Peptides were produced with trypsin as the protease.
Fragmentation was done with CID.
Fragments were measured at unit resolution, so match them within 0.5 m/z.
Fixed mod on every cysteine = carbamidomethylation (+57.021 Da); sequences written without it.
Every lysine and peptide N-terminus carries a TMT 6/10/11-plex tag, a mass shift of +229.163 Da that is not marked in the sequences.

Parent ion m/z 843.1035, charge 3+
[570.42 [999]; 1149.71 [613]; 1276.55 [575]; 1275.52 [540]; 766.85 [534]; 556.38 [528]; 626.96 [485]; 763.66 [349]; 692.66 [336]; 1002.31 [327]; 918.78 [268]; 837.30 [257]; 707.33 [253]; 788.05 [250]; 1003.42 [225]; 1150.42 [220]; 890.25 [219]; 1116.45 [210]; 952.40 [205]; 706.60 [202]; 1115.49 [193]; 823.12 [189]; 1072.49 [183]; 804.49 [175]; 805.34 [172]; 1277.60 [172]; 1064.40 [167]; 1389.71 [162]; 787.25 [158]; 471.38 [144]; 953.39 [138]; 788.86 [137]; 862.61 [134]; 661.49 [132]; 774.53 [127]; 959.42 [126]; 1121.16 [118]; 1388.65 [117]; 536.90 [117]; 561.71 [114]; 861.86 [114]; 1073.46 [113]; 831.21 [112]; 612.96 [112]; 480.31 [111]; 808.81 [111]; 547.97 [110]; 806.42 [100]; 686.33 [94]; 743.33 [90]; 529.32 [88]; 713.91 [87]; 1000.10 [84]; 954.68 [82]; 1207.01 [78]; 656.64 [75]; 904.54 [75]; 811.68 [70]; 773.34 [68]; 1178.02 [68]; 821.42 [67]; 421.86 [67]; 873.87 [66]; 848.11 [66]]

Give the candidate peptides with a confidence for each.
  SQQLSNDHICYFLYQILR - confident, 99%

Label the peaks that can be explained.
529.32,y4
570.42,b8++
626.96,b9++
686.33,b4
706.60,b10++
763.66,y11++
773.34,b5
805.34,y6
806.42,y6 13C
811.68,y12-H2O++
837.30,prec-H2O+++
861.86,b12++
918.78,b13++
952.40,y7
953.39,y7 13C
1000.10,b14++
1002.31,b7
1003.42,b7 13C
1064.40,b15++
1115.49,y8
1275.52,y9
1388.65,y10